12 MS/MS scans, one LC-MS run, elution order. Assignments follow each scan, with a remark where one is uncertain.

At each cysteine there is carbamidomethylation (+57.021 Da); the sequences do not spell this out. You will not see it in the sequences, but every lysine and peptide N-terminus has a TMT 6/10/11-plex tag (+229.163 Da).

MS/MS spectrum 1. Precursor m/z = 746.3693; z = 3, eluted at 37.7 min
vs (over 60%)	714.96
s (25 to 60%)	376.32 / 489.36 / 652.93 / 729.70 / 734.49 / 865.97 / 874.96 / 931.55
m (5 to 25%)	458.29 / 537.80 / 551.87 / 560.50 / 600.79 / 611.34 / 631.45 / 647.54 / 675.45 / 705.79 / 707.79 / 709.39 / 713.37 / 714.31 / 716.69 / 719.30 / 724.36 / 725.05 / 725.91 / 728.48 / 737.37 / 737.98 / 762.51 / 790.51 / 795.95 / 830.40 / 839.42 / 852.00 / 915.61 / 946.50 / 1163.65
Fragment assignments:
376.32: y1 +K
489.36: y2 +I
560.50: y3 +A
647.54: y4 +S
762.51: y5 +D
1163.65: y9
946.50: b6
537.80: b7^2+ +Q
795.95: b12^2+
839.42: b13^2+ +S
874.96: b14^2+ +A
931.55: b15^2+ +I
714.31: b4-H2O
865.97: b14-H2O^2+
830.40: b13-H2O^2+ or b5-NH3
Call: SHM[Oxidation]MDVQGS[Formyl]TQDSAIK
Estimated probability: 45%
Also possible: SHM[Oxidation]MDVQGST[Formyl]QDSAIK 30%; SHM[Oxidation]MDVQGSTQDS[Formyl]AIK 10%
Protein match: Protein disulfide-isomerase A4 (PDIA4, P13667); Taxon: Homo sapiens

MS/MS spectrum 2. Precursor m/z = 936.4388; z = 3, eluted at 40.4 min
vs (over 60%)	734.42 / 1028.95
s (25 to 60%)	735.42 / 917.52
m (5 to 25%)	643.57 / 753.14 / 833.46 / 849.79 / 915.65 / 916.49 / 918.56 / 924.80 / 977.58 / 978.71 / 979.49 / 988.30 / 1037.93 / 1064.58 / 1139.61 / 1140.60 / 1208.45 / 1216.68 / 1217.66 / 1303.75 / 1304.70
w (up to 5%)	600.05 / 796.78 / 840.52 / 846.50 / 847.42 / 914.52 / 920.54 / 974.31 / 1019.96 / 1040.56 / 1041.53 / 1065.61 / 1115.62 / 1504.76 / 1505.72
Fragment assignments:
734.42: y8
833.46: y9 +V
920.54: y10 +S
977.58: y11 +G
1064.58: y12 +S
1504.76: y16
753.14: y16^2+
846.50: b6
917.52: b7 +A
1115.62: b9 +PT
1216.68: b10 +T
1303.75: b11 +S
1037.93: b19^2+
1028.95: b19-H2O^2+
735.42: y8 isotope
847.42: b6 isotope
918.56: b7 isotope
1065.61: y12 isotope
1217.66: b10 isotope
1304.70: b11 isotope
1505.72: y16 isotope
Call: SPSEESAPTTSPES[Formyl]VSGSVPSSGSSGR
Estimated probability: 30%

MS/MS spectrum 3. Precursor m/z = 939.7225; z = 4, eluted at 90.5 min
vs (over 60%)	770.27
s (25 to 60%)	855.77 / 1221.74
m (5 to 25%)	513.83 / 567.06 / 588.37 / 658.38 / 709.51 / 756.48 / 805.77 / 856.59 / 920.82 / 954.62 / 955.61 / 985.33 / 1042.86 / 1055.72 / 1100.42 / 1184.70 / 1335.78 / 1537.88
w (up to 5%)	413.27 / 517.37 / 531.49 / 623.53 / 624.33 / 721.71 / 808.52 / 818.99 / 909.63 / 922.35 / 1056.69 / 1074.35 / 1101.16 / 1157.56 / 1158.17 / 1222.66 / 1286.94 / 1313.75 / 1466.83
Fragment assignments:
808.52: y5
531.49: y7^2+ +PR
567.06: y8^2+ +A
623.53: y9^2+ +I
770.27: y12^2+ +PPV
805.77: y13^2+ +A
920.82: y15^2+ +ET
985.33: y16^2+ +E
1042.86: y17^2+ +D
1100.42: y18^2+ +D
1221.74: y20^2+ +ED
1286.94: y21^2+ +E
517.37: b3 +GTE
588.37: b4 +A
756.48: b6 +PA
954.62: b8 +VV
1055.72: b9 +T
1184.70: b10 +E
1313.75: b11 +E
955.61: b8 isotope
1056.69: b9 isotope
Call: GTEAPAVVTEEEDDDEETAPPVIAPRPD[Dehydrated]HTK
Estimated probability: 45%
Also possible: GTEAPAVVTEEEDDDEETAPPVIAPRPDHT[Dehydrated]K 40%
Protein match: Serine/threonine-protein kinase PAK 2 (PAK2, Q13177); Taxon: Homo sapiens

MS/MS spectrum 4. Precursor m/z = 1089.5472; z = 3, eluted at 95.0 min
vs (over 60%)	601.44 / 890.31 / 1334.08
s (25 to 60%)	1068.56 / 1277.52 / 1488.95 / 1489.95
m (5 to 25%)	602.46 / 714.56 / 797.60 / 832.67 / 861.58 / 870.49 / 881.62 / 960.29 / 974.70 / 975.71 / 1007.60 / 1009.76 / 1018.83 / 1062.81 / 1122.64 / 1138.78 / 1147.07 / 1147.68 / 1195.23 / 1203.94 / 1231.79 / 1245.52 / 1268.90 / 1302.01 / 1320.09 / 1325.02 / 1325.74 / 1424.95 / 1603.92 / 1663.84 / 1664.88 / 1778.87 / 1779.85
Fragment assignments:
601.44: y4
714.56: y5 +I
861.58: y6 +M[Oxidation]
974.70: y7 +I
1231.79: y9 +QE
1488.95: y12 +GTV
1603.92: y13 +N[Deamidated]
870.49: b7
1007.60: b8 +H
1122.64: b9 +D
1663.84: b15
832.67: b15^2+
1778.87: b16 +N[Deamidated]
890.31: b16^2+
1018.83: b19^2+ +GTV
1147.07: b21^2+ +QE
1203.94: b22^2+ +I
1277.52: b23^2+ +M[Oxidation]
1334.08: b24^2+ +I
960.29: b18-H2O^2+
1009.76: b19-H2O^2+
602.46: y4 isotope
975.71: y7 isotope
1489.95: y12 isotope
1664.88: b15 isotope
1779.85: b16 isotope
Call: GGPPGQFHDNANGGQN[Deamidated]GTVQEIM[Oxidation]IPAGK
Estimated probability: 70%
Also possible: GGPPGQFHDNAN[Deamidated]GGQNGTVQEIM[Oxidation]IPAGK 10%
Protein match: Far upstream element-binding protein 2 (KHSRP, Q92945); Taxon: Homo sapiens

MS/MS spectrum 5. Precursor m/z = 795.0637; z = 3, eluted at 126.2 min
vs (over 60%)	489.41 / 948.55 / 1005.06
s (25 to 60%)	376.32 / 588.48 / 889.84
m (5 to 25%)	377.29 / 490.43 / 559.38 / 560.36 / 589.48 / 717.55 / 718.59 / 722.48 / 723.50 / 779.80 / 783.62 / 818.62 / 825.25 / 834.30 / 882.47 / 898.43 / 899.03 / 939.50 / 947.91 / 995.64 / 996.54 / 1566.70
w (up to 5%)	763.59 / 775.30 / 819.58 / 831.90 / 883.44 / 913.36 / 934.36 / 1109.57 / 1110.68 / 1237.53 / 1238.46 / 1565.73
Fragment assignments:
376.32: y1 +K
489.41: y2 +L
588.48: y3 +V
717.55: y4 +E
818.62: y5 +T
559.38: b3 +ETV
722.48: b4 +Y
882.47: b5 +C
1109.57: b7 +LN
1565.73: b11
783.62: b11^2+
834.30: b12^2+ +T
898.43: b13^2+ +E
947.91: b14^2+ +V
825.25: b12-H2O^2+
889.84: b13-H2O^2+
995.64: b6 or b15-H2O^2+
377.29: y1 isotope
490.43: y2 isotope
560.36: b3 isotope
718.59: y4 isotope
723.50: b4 isotope
819.58: y5 isotope
883.44: b5 isotope
Call: ETVYCLND[Dehydrated]DDETEVLK
Estimated probability: 35%
Also possible: ETVYCLNDDDE[Dehydrated]TEVLK 20%; ETVYCLNDD[Dehydrated]DETEVLK 15%; ETVYCLNDDD[Dehydrated]ETEVLK 15%
Protein match: X-ray repair cross-complementing protein 5 (XRCC5, P13010); Taxon: Homo sapiens

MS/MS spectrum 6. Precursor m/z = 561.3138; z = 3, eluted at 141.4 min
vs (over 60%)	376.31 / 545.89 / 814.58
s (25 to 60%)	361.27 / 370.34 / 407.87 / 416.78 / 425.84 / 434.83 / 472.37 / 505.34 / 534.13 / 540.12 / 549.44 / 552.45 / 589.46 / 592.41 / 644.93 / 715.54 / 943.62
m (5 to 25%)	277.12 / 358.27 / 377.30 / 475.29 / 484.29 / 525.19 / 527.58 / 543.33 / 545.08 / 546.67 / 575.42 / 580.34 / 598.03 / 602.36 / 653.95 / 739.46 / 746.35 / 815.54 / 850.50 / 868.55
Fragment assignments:
376.31: y1 +K
505.34: y2 +E
592.41: y3 +S
739.46: y4 +M[Oxidation]
370.34: y4^2+
868.55: y5 +E
434.83: y5^2+
484.29: y6^2+ +V
602.36: b3 +VLC
715.54: b4 +L
814.58: b5 +V
407.87: b5^2+
943.62: b6 +E
472.37: b6^2+
545.89: b7^2+ +M[Oxidation]
589.46: b8^2+ +S
653.95: b9^2+ +E
575.42: y3-NH3
850.50: y5-H2O
475.29: y6-H2O^2+
580.34: b8-H2O^2+
644.93: b9-H2O^2+
358.27: y1-H2O or b4^2+
377.30: y1 isotope
815.54: b5 isotope
Call: VLCLVEM[Oxidation]SEK
Estimated probability: 99%
Mass error: -0.0 ppm; Protein match: Armadillo repeat-containing X-linked protein 3 (ARMCX3, Q9UH62); Taxon: Homo sapiens; Order taken from the database: V1-C3

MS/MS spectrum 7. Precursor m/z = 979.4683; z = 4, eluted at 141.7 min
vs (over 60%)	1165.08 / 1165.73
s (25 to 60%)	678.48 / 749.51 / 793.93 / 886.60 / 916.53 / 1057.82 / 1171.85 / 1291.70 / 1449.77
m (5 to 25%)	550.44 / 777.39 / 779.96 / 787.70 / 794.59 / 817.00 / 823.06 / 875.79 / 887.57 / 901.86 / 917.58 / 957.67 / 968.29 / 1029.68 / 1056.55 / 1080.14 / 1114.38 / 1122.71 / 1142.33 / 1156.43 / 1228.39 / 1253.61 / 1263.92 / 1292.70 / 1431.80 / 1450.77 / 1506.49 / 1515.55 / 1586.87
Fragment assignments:
550.44: y3 +SSK
678.48: y4 +Q
749.51: y5 +A
886.60: y6 +H
957.67: y7 +A
787.70: y13^2+
1165.08: y20^2+
777.39: y20^3+
823.06: y21^3+ +H
875.79: y23^3+ +SA
916.53: b6
1029.68: b7 +L
1291.70: b9 +FD
1449.77: b11 +SA
1586.87: b12 +H
793.93: b12^2+
1057.82: b17^2+
1114.38: b18^2+ +L
1171.85: b19^2+ +D
1228.39: b20^2+ +L
1263.92: b21^2+ +A
1515.55: b26^2+
1056.55: b27^3+ +H
1080.14: b28^3+ +A
1122.71: b29^3+ +Q
1431.80: b11-H2O
1506.49: b26-H2O^2+
887.57: y6 isotope
917.58: b6 isotope
1292.70: b9 isotope
1450.77: b11 isotope
Call: LAEEEDLFDSAHPEEGDLDLASES[Formyl]TAHAQSSK
Estimated probability: 15%
Also possible: LAEEEDLFDSAHPEEGDLDLAS[Formyl]ESTAHAQSSK 15%; LAEEEDLFDSAHPEEGDLDLASEST[Formyl]AHAQSSK 10%

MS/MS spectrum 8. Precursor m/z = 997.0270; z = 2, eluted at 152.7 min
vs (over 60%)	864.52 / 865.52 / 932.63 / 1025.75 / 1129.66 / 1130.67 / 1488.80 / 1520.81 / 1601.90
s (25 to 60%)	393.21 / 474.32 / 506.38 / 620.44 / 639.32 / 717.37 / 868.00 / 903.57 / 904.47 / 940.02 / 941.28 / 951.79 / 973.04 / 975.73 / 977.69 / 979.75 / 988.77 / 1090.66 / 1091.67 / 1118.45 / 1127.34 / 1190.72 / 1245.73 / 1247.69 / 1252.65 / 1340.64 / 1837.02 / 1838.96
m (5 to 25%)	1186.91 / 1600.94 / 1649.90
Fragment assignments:
474.32: y4
903.57: y8
1129.66: y10 +LI
1600.94: y14
393.21: b1 +Y
506.38: b2 +I
620.44: b3 +N
864.52: b5 +EN[Deamidated]
977.69: b6 +L
1090.66: b7 +I
Call: YINEN[Deamidated]LIVNTDELGR
Estimated probability: 98%
Mass error: +1.4 ppm; Protein match: T-complex protein 1 subunit alpha (TCP1, P17987); Taxon: Homo sapiens; Order taken from the database: E4-N5, V8-D11, E12-R15

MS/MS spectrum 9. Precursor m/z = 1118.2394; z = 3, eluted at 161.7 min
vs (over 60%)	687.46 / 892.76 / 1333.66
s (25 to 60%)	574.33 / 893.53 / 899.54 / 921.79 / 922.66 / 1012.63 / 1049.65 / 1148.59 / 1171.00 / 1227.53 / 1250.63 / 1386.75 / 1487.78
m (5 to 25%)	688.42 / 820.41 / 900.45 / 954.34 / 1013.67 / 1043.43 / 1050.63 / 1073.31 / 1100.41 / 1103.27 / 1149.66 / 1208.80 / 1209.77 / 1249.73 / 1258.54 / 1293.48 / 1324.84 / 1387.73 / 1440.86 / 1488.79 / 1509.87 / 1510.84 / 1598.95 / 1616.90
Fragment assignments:
820.41: y8
1049.65: y10 +QT
1148.59: y11 +V
1249.73: y12 +T
1386.75: y13 +H
1487.78: y14 +T
1616.90: y15 +Q[Deamidated]
1073.31: y20^2+
1171.00: y22^2+ +PV
1227.53: y23^2+ +I
1333.66: y25^2+ +PD
1440.86: y27^2+ +TI
574.33: b3 +NET
687.46: b4 +I
899.54: b6 +PD
1012.63: b7 +I
1208.80: b9 +PV
1509.87: b12 +SVD
1103.27: b18^2+
1324.84: y25-H2O^2+
688.42: b4 isotope
900.45: b6 isotope
1013.67: b7 isotope
1050.63: y10 isotope
1149.66: y11 isotope
1209.77: b9 isotope
1387.73: y13 isotope
1488.79: y14 isotope
Call: NETIPDIPVSVDNLQ[Deamidated]THTVQTASVAEMGR
Estimated probability: 40%
Also possible: NETIPDIPVSVDN[Deamidated]LQTHTVQTASVAEMGR 35%; NETIPDIPVSVDNLQTHTVQ[Deamidated]TASVAEMGR 10%
Protein match: Zinc finger protein 507 (ZNF507, Q8TCN5); Taxon: Homo sapiens

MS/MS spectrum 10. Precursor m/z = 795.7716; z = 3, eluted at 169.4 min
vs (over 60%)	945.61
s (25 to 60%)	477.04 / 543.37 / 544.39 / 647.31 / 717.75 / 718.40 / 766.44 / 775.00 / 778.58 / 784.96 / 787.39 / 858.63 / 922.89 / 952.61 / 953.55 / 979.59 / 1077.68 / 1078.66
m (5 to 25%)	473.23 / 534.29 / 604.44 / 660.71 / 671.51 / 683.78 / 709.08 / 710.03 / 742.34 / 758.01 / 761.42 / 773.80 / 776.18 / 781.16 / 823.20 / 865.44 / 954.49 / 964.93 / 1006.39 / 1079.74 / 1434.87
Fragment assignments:
543.37: y5
671.51: y6 +Q
742.34: y7 +A
952.61: y9 +PI
477.04: y9^2+
534.29: y10^2+ +N
761.42: y14^2+
865.44: b5
1077.68: b7 +LV
660.71: b9^2+ +NQ
717.75: b10^2+ +N
Call: TYQ[Deamidated]ELLVNQNPIAQPLASR
Estimated probability: 65%
Also possible: TYQELLVN[Deamidated]QNPIAQPLASR 5%

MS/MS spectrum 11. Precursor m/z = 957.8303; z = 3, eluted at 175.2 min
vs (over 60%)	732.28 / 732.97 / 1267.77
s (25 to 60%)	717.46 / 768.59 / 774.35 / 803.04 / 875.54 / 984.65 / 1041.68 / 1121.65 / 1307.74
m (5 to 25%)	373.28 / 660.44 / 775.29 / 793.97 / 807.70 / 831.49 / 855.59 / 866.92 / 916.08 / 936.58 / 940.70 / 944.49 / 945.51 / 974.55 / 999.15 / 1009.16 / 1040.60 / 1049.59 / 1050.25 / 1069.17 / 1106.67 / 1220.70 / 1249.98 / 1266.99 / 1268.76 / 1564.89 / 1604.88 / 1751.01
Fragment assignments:
373.28: y3 +PTR
660.44: y5 +PW[Trp->Kynurenin]
717.46: y6 +G
774.35: y7 +G
875.54: y8 +T
974.55: y9 +V
1121.65: y10 +M[Oxidation]
1220.70: y11 +V
1307.74: y12 +S
1604.88: y15 +PSI
803.04: y15^2+
916.08: y17^2+ +PE
944.49: y18^2+ +G
1009.16: y19^2+ +E
768.59: b6
855.59: b7 +S
984.65: b8 +E
1041.68: b9 +G
1267.77: b11 +PE
1564.89: b14 +PSI
1751.01: b16 +SV
999.15: b18^2+ +M[Oxidation]V
1049.59: b19^2+ +T
1106.67: b21^2+ +GG
793.97: y15-H2O^2+
866.92: b16-H2O^2+
940.70: b17-H2O^2+
1040.60: b19-H2O^2+
1069.17: b20-H2O^2+
775.29: y7 isotope
1268.76: b11 isotope
Call: LTGPGLSEGPEPSISVM[Oxidation]VTGGPW[Trp->Kynurenin]PTR
Estimated probability: 85%
Mass error: +0.1 ppm; Protein match: Marginal zone B- and B1-cell-specific protein (MZB1, Q8WU39); Taxon: Homo sapiens; Order taken from the database: L1-L6, P10-E11, P12-I14, P22-W23, P24-R26

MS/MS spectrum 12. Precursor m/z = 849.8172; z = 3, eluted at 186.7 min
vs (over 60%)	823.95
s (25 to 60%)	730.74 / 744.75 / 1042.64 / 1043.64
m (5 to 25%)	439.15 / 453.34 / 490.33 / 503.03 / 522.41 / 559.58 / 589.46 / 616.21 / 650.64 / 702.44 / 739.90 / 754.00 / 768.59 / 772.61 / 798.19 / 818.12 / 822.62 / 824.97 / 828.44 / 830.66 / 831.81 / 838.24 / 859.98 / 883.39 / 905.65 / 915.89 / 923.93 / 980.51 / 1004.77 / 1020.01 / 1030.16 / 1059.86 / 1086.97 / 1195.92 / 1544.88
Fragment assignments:
490.33: y2 +NK
589.46: y3 +V
702.44: y4 +L
830.66: y5 +Q
1042.64: y7 +PD
772.61: y12^2+
1059.86: y18^2+
739.90: y19^3+ +V
768.59: b6
905.65: b7 +H
453.34: b7^2+
1004.77: b8 +V
503.03: b8^2+
923.93: b16^2+
980.51: b17^2+ +L
1086.97: b19^2+ +VN
Call: TVPLAGHVGFD[Dehydrated]SLPDQLVNK
Estimated probability: 45%
Also possible: TVPLAGHVGFDS[Dehydrated]LPDQLVNK 30%

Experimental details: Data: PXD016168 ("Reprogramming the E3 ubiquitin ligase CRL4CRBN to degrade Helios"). Sample species: Homo sapiens. Urea lysis, reduction/alkylation, methanol/chloroform precipitation, LysC/trypsin digestion, TMT 11-plex labelling, high-pH reversed-phase fractionation into 24 pooled fractions; nanoLC 190 min gradient on Orbitrap Fusion Lumos. Proteolytic enzyme: trypsin. Instrument: Orbitrap Fusion Lumos; fragmentation: CID. Low-resolution MS/MS; allow 0.5 m/z on fragment masses.